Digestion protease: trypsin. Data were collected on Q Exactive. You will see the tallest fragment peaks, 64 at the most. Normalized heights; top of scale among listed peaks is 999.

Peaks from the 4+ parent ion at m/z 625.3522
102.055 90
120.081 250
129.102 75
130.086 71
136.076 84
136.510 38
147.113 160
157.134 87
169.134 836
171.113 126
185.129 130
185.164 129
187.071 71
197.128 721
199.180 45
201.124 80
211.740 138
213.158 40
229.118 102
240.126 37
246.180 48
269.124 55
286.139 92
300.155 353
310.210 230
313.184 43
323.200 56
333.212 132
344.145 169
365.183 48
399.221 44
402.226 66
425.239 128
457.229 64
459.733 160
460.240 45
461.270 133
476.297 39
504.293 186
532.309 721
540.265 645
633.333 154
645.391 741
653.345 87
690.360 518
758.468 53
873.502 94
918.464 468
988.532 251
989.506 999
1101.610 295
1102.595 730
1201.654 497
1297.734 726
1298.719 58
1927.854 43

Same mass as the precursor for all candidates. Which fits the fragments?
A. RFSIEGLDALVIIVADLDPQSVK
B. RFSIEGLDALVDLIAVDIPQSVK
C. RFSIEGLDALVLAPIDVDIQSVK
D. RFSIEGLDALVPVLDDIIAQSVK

Answer: D
Counting the matched b and y ions gives 14 for A, 14 for B, 14 for C and 22 for D.

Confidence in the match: confident, 99%
Fragment matches: 147.113 -> y1 +K | 246.180 -> y2 +V | 333.212 -> y3 +S | 461.270 -> y4 +Q | 532.309 -> y5 +A | 645.391 -> y6 +I | 323.200 -> y6^2 | 758.468 -> y7 +I | 873.502 -> y8 +D | 988.532 -> y9 +D | 1101.610 -> y10 +L | 1297.734 -> y12 +PV | 504.293 -> b4 | 633.333 -> b5 +E | 690.360 -> b6 +G | 402.226 -> b7^2 +L | 918.464 -> b8 +D | 459.733 -> b8^2 | 989.506 -> b9 +A | 1102.595 -> b10 +L | 1201.654 -> b11 +V | 1298.719 -> b12 +P | 129.102 -> y1-H2O | 130.086 -> y1-NH3 | 476.297 -> a4 | 157.134 -> internal AL-CO | 169.134 -> internal VP-CO | 171.113 -> internal GL | 185.129 -> internal AL | 185.164 -> internal LV-CO | 187.071 -> internal EG | 197.128 -> internal VP | 201.124 -> internal SI | 213.158 -> internal LV | 229.118 -> internal LD | 286.139 -> internal GLD | 300.155 -> internal IEG | 310.210 -> internal LVP | 313.184 -> internal IAQ | 344.145 -> internal LDD | 399.221 -> internal DALV | 425.239 -> internal PVLD | 457.229 -> internal LDDI | 540.265 -> internal PVLDD | 653.345 -> internal PVLDDI | 102.055 -> Imm-E | 120.081 -> Imm-F